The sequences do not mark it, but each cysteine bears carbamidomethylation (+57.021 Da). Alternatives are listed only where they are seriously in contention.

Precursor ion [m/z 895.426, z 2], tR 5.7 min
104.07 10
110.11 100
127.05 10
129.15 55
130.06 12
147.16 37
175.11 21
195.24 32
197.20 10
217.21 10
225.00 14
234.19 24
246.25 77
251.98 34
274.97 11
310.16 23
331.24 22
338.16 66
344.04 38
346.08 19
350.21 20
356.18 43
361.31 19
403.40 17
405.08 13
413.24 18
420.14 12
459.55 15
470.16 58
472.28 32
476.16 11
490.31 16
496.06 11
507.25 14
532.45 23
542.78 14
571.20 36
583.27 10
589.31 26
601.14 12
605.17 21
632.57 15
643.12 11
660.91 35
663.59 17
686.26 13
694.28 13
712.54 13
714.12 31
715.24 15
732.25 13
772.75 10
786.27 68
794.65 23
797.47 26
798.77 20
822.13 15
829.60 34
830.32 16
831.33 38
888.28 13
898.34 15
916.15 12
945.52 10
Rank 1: MSHGGPFTEEKVEDVK
Confidence: 99%
Close rivals: none found
PTMs: none
Calculated monoisotopic mass: 1788.8352 Da
Intensity explained: 41%
Bonds covered: 9 of 15
Precursor neutral mass: 1788.837 Da
Marked peaks:
110.11: Imm-H
129.15: y1-H2O
147.16: y1
246.25: y2
338.16: b3-H2O
356.18: b3
361.31: y3
413.24: b4
470.16: b5
490.31: y4
589.31: y5
660.91: y11++
686.26: a7
786.27: y14++

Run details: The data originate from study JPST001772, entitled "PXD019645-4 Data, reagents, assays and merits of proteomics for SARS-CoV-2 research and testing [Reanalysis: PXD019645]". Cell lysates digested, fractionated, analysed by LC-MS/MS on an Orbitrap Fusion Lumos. Digestion was done with trypsin. The mass spectrometer used for acquisition was Orbitrap Fusion Lumos. Fragment masses are of low resolution, good to about 0.5 m/z.